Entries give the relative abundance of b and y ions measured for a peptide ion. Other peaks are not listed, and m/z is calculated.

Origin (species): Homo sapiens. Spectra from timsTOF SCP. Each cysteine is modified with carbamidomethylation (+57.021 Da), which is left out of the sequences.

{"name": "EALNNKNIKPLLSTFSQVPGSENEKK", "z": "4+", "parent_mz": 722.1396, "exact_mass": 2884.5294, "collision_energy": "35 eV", "Mz": [275.208, 335.680, 444.725, 494.259, 542.257, 561.817, 647.336, 674.901, 734.368, 768.941, 784.395, 791.389, 825.920, 842.475, 888.442, 897.479, 930.989, 950.020, 987.511, 1025.574], "abundance": [14.23, 33.20, 100.00, 12.65, 32.42, 3.56, 32.42, 19.76, 20.95, 19.76, 19.37, 26.88, 22.92, 30.83, 29.64, 19.37, 21.74, 15.42, 35.57, 11.46], "ann": ["y2", "b6++", "y8++", "y9++", "b5", "b10++", "y5", "b12++", "y6", "b14++", "b7", "y7", "y15++", "b15++", "y8", "b8", "y17++", "b17++", "y9", "b9"]}

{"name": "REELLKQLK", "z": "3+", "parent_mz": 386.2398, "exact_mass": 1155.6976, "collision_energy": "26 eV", "Mz": [260.197, 286.151, 388.255, 415.194, 516.350, 528.278, 629.434, 641.362, 769.457], "abundance": [88.77, 18.35, 33.72, 100.00, 28.39, 69.82, 30.76, 37.87, 39.06], "ann": ["y2", "b2", "y3", "b3", "y4", "b4", "y5", "b5", "b6"]}

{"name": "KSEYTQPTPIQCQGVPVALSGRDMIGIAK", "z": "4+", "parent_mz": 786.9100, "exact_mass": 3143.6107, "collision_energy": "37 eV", "Mz": [218.150, 305.148, 331.234, 345.177, 369.177, 388.255, 417.703, 468.227, 501.340, 508.240, 516.753, 573.295, 609.288, 616.345, 632.380, 637.325, 665.879, 714.406, 717.340, 737.346, 747.407, 763.940, 781.369, 792.451, 809.880, 834.399, 856.480, 859.414, 935.447, 936.495, 960.530, 992.993, 1000.524, 1047.562, 1049.536, 1105.593, 1145.584, 1156.117, 1160.646, 1231.683, 1273.642, 1330.751, 1427.804], "abundance": [6.74, 15.95, 6.19, 11.14, 10.18, 15.69, 1.24, 11.83, 4.82, 9.77, 13.06, 18.98, 13.48, 17.20, 9.63, 3.16, 10.59, 100.00, 7.57, 52.54, 7.70, 13.48, 7.57, 19.12, 3.30, 6.74, 18.43, 13.62, 25.73, 20.78, 7.29, 5.64, 7.70, 1.38, 3.16, 6.88, 5.09, 5.36, 1.65, 5.23, 2.75, 3.30, 11.00], "ann": ["y2", "b5++", "y3", "b3", "b6++", "y4", "b7++", "b8++", "y5", "b4", "b9++", "b10++", "b5", "y12++", "y6", "b11++", "y13++", "y14++", "b12++", "b6", "y7", "y15++", "b13++", "y16++", "b14++", "b7", "y17++", "b15++", "b8", "y18++", "y9", "b18++", "y19++", "y10", "b19++", "y21++", "b10", "y22++", "y11", "y12", "b11", "y13", "y14"]}

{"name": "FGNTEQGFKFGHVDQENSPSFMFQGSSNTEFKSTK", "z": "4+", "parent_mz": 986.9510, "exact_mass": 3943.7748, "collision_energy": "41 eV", "Mz": [319.140, 335.193, 420.188, 463.287, 521.264, 549.230, 593.291, 610.356, 657.320, 675.815, 677.289, 725.349, 730.854, 734.310, 739.398, 782.863, 796.375, 840.446, 846.892, 869.909, 881.379, 911.413, 954.489, 961.951, 968.435, 1005.467, 1011.951, 1103.993, 1128.553, 1185.575, 1243.047], "abundance": [58.35, 25.00, 9.26, 46.29, 73.14, 67.58, 60.21, 55.57, 75.00, 69.43, 69.43, 59.28, 75.93, 39.82, 24.07, 45.36, 38.89, 47.22, 37.04, 20.37, 68.51, 100.00, 44.43, 56.49, 32.40, 75.93, 54.64, 52.78, 37.04, 25.00, 52.78], "ann": ["b3", "y3", "b4", "y4", "y9++", "b5", "y11++", "y5", "y12++", "b12++", "b6", "b13++", "y13++", "b7", "y6", "b14++", "y14++", "y7", "b15++", "y15++", "b8", "b16++", "y8", "y17++", "b17++", "y18++", "b18++", "b20++", "y10", "y11", "b22++"]}

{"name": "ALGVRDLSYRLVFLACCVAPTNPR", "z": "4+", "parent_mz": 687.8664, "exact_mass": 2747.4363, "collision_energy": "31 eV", "Mz": [272.172, 292.661, 328.180, 386.215, 487.262, 488.267, 497.319, 566.317, 584.315, 622.859, 655.352, 672.393, 745.928, 754.421, 802.470, 837.988, 914.451, 918.003, 998.019, 1083.072], "abundance": [36.55, 37.82, 59.62, 32.69, 26.29, 12.82, 32.06, 46.80, 100.00, 33.98, 96.14, 34.62, 55.76, 29.49, 45.51, 31.42, 37.82, 44.87, 26.29, 33.98], "ann": ["y2", "y5++", "y6++", "y3", "y4", "b9++", "b5", "b10++", "y5", "b11++", "y6", "b12++", "b13++", "y7", "b14++", "b15++", "y8", "b16++", "b17++", "b19++"]}

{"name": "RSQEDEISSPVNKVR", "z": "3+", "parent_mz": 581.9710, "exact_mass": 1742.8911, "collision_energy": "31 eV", "Mz": [308.638, 356.727, 372.199, 400.243, 501.242, 516.325, 564.822, 615.394, 616.269, 686.857, 712.446, 745.311, 799.478, 858.395, 886.510, 945.427, 1032.459], "abundance": [62.16, 33.11, 19.59, 53.37, 34.45, 26.34, 41.21, 50.00, 65.53, 25.68, 100.00, 55.42, 28.37, 18.92, 17.57, 15.54, 7.43], "ann": ["b5++", "y6++", "b3", "y7++", "b4", "y4", "y10++", "y5", "b5", "y12++", "y6", "b6", "y7", "b7", "y8", "b8", "b9"]}

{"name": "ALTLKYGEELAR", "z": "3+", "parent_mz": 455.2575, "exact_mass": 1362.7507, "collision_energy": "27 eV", "Mz": [246.156, 483.256, 488.283, 595.327, 617.325, 674.347, 837.410, 965.505], "abundance": [59.47, 60.74, 73.44, 92.38, 60.74, 100.00, 88.62, 56.98], "ann": ["y2", "y8++", "y4", "b11++", "y5", "y6", "y7", "y8"]}

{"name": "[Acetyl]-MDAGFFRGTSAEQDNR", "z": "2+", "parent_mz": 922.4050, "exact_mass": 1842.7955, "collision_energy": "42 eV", "Mz": [289.162, 360.122, 404.189, 417.144, 532.247, 661.290, 732.327, 867.382, 920.407, 924.403, 977.428, 1555.648], "abundance": [100.00, 47.36, 96.83, 20.00, 58.94, 43.16, 9.47, 9.47, 78.96, 71.58, 46.31, 29.47], "ann": ["y2", "b3", "y3", "b4", "y4", "y5", "y6", "b7", "y8", "b8", "y9", "b14"]}

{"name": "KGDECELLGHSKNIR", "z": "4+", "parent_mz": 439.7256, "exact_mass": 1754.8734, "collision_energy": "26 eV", "Mz": [301.151, 377.720, 402.246, 406.230, 462.772, 473.221, 519.314, 530.341, 590.224, 617.373, 719.266, 811.453, 832.351, 924.537], "abundance": [53.96, 50.63, 67.09, 65.14, 100.00, 62.50, 35.52, 30.27, 46.04, 30.27, 43.43, 44.73, 19.08, 15.14], "ann": ["b3", "y6++", "y3", "y7++", "y8++", "b8++", "y9++", "y4", "b5", "y5", "b6", "y7", "b7", "y8"]}

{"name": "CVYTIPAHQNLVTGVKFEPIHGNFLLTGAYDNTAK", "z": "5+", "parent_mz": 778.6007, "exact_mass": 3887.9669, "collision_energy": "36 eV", "Mz": [260.106, 319.198, 423.170, 433.241, 470.722, 527.264, 548.267, 637.301, 649.322, 698.856, 711.331, 777.890, 782.368, 811.402, 839.389, 891.472, 940.437, 1054.526], "abundance": [100.00, 15.67, 49.24, 29.10, 73.88, 66.41, 38.06, 68.65, 30.59, 66.41, 64.16, 85.84, 70.17, 50.00, 43.29, 38.79, 23.88, 42.53], "ann": ["b2", "y3", "b3", "y4", "y9++", "y10++", "y5", "b5", "b11++", "b12++", "y6", "b14++", "y7", "y15++", "y8", "b16++", "y9", "y19++"]}

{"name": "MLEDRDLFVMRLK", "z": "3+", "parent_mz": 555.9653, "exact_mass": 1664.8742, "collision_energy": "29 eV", "Mz": [323.707, 437.210, 453.783, 547.338, 589.347, 646.407, 646.861, 703.850, 711.382, 760.329, 767.924, 793.475, 873.413], "abundance": [100.00, 79.64, 77.78, 35.18, 38.89, 37.04, 12.04, 22.22, 60.21, 25.93, 41.67, 46.29, 40.75], "ann": ["y5++", "b7++", "y7++", "y4", "y9++", "y5", "y10++", "b11++", "y11++", "b6", "y12++", "y6", "b7"]}